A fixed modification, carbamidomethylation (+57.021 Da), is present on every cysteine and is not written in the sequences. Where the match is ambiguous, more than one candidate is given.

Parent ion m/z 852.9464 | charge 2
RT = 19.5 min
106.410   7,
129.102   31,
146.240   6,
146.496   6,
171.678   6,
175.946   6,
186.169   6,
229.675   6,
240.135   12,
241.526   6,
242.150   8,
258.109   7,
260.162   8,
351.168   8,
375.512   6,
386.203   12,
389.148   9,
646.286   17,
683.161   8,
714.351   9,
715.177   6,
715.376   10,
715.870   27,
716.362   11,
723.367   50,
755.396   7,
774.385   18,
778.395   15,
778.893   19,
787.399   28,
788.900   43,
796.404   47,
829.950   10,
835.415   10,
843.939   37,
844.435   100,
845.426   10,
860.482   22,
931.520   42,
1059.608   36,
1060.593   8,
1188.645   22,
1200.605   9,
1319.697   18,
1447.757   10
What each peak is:
| m/z | ion |
|---|---|
| 260.16 | y2 +QL |
| 860.48 | y7 |
| 931.52 | y8 +A |
| 1059.61 | y9 +K |
| 1188.65 | y10 +E |
| 1319.70 | y11 +M |
| 1447.76 | y12 +Q |
| 788.90 | y13++ +E |
| 386.20 | b3 +KEQ |
| 646.29 | b5 +ME |
| 774.39 | b6 +K |
| 845.43 | b7 +A |
| 723.37 | b12++ |
| 787.40 | b13++ +Q |
| 242.15 | y2-H2O |
| 715.38 | y12-H2O++ |
| 715.87 | y12-NH3++ |
| 240.14 | b2-H2O |
| 778.40 | b13-H2O++ |
| 778.89 | b13-NH3++ |
| 843.94 | prec-H2O++ |
| 844.44 | prec-NH3++ |
| 258.11 | int EQ |
| 389.15 | int EQM |
Proposed peptide: KEQMEKANARMKQL
Assignment confidence: 99%
Modifications: none
Formula: C70H125N23O22S2
Calculated monoisotopic mass: 1703.8811 Da
Error: -1.7 ppm
Intensity explained: 73%
Bonds covered: 9 of 13
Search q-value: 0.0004
Source protein: Myosin-10 (MYH10, P35580)
Precursor neutral mass: 1703.878 Da

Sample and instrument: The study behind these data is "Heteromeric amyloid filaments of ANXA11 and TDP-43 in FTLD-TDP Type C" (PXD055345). The biological source of the sample is Homo sapiens. Sample conditions: material: prefrontal cortex, sarkosyl-insoluble filament extract; clinical group: FTLD-TDP type C; extract: sarkosyl-insoluble, chymotrypsin digest; fraction: 3. The protease used was chymotrypsin. The peptide ions were fragmented by HCD; the mass spectrometer was Q Exactive Plus.